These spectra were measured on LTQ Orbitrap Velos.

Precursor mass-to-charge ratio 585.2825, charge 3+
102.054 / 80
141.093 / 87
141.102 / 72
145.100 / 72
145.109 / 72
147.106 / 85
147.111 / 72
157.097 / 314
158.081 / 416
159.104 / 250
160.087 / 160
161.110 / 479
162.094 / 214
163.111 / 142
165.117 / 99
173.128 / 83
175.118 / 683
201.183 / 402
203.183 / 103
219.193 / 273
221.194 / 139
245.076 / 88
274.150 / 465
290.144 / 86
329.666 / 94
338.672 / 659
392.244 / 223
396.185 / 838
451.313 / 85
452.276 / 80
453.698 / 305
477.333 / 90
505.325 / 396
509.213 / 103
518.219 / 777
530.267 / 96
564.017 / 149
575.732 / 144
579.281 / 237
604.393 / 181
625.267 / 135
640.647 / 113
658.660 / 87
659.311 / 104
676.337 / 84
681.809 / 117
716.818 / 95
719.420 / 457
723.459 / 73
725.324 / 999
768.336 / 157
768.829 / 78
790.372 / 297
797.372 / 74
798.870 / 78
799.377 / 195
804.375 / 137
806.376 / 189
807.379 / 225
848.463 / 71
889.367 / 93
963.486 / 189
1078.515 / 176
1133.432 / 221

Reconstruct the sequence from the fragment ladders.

The neutral mass calculated from the precursor m/z 585.2825 and charge 3+ is 1752.826 Da.

y ions in order from the C-terminus, measured from water plus a proton (19.018):
y1 175.118: +156.100 = R
y2 290.144: +115.026 = D
y(n) 676.337: +386.193 = a stretch of undetermined residues
End of the y ladder to MH+: 1077.50 = a stretch of undetermined residues

b ladder, starting at 1.007 for a proton, read from the N-terminus:
b1 392.244: +391.237 = S with the terminal +304.21
b2 505.325: +113.081 = L/I
b3 604.393: +99.068 = V
b4 719.420: +115.027 = D
b5 848.463: +129.043 = E
b6 963.486: +115.023 = D
b7 1078.515: +115.029 = D

Together the steps give [iTRAQ8plex]-SLVDEDD[386.193 Da]DR, with each open stretch written as its mass. L stands for leucine or isoleucine, which have the same mass.

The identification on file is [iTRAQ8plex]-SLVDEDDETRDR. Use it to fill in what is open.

- ETR: calculated 386.191, observed 386.193
Peptide mass: 1752.843 Da (calculated).

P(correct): 99%
Marked peaks: [(175.118, "y1 +R"), (290.144, "y2 +D"), (274.150, "y4++ +TR"), (676.337, "y5 +E"), (338.672, "y5++"), (396.185, "y6++ +D"), (453.698, "y7++ +D"), (518.219, "y8++ +E"), (575.732, "y9++ +D"), (625.267, "y10++ +V"), (681.809, "y11++ +L"), (392.244, "b1 +[iTRAQ8plex]-S"), (505.325, "b2 +L"), (604.393, "b3 +V"), (719.420, "b4 +D"), (848.463, "b5 +E"), (963.486, "b6 +D"), (1078.515, "b7 +D"), (790.372, "b11++"), (530.267, "y4-NH3"), (659.311, "y5-NH3"), (329.666, "y5-H2O++"), (889.367, "y7-NH3"), (509.213, "y8-H2O++"), (1133.432, "y9-NH3"), (477.333, "a2"), (579.281, "precursor-H2O+++"), (245.076, "internal DE"), (102.054, "immonium E")]